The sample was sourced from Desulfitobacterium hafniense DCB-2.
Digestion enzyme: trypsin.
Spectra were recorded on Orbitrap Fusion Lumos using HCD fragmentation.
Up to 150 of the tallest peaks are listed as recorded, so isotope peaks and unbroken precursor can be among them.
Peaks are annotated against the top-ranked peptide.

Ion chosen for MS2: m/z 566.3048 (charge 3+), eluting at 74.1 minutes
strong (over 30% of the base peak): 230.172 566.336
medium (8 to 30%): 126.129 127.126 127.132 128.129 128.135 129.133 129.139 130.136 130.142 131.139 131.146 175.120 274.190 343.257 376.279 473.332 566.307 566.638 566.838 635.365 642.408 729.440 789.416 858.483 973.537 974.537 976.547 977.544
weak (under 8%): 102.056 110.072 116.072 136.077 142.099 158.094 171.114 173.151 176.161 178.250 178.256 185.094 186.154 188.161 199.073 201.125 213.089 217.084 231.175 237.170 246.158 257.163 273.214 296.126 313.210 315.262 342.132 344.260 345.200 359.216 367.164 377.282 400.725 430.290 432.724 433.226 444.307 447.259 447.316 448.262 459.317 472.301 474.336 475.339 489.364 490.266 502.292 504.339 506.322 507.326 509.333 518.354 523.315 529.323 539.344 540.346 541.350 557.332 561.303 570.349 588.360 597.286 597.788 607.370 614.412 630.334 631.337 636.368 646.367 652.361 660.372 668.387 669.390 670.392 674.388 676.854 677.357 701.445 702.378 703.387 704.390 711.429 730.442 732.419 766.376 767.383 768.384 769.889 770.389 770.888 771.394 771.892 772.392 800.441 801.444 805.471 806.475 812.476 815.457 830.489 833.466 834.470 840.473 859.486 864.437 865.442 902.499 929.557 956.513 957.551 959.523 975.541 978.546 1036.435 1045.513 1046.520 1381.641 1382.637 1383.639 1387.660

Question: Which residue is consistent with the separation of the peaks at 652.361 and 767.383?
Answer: The spacing comes out at 115.022. That corresponds to aspartate (D), residue mass 115.027.

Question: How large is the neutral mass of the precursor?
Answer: 1695.893 Da, the result of (m/z minus 1.00728) times 3.

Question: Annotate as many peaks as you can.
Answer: 376.279 y(1) +K[TMT6plex]; 523.315 y(2) +M[Oxidation]; 652.361 y(3) +E; 767.383 y(4) +D; 864.437 y(5) +P; 432.724 y(5)²⁺; 343.257 b(1) +[TMT6plex]-I; 506.322 b(2) +Y; 635.365 b(3) +E; 732.419 b(4) +P; 833.466 b(5) +T; 459.317 y(2)-CH4SO; 588.360 y(3)-CH4SO; 703.387 y(4)-CH4SO; 800.441 y(5)-CH4SO; 400.725 y(5)-CH4SO²⁺; 1045.513 y(7)-NH3; 815.457 b(5)-H2O; 315.262 a(1); 607.370 a(3); 805.471 a(5); 566.307 precursor³⁺; 102.056 Imm-E; 136.077 Imm-Y; 230.172 whole tag; 126.129 reporter ion; 127.126 reporter ion; 127.132 reporter ion; 128.129 reporter ion; 128.135 reporter ion; 129.133 reporter ion; 129.139 reporter ion; 130.136 reporter ion; 130.142 reporter ion; 131.139 reporter ion; 131.146 reporter ion; 231.175 whole tag iso1; 344.260 b(1) iso1; 377.282 y(1) iso1; 433.226 y(5)²⁺ iso1; 507.326 b(2) iso1; 566.638 precursor³⁺ iso1; 636.368 b(3) iso1; 704.390 y(4)-CH4SO iso1; 768.384 y(4) iso1; 801.444 y(5)-CH4SO iso1; 806.475 a(5) iso1; 834.470 b(5) iso1; 865.442 y(5) iso1; 1046.520 y(7)-NH3 iso1

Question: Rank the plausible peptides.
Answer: {"[TMT6plex]-IYEPTPDEM[Oxidation]K[TMT6plex]": 0.99}
Further peaks fit a co-eluting peptide: [TMT6plex]-IEGISEVR, 2+, precursor 566.34. Ions: 175.120 y(1); 274.190 y(2); 472.301 b(2); 490.266 y(4); 529.323 b(3); 642.408 b(4); 660.372 y(6); 729.440 b(5); 789.416 y(7); 858.483 b(6); 957.551 b(7)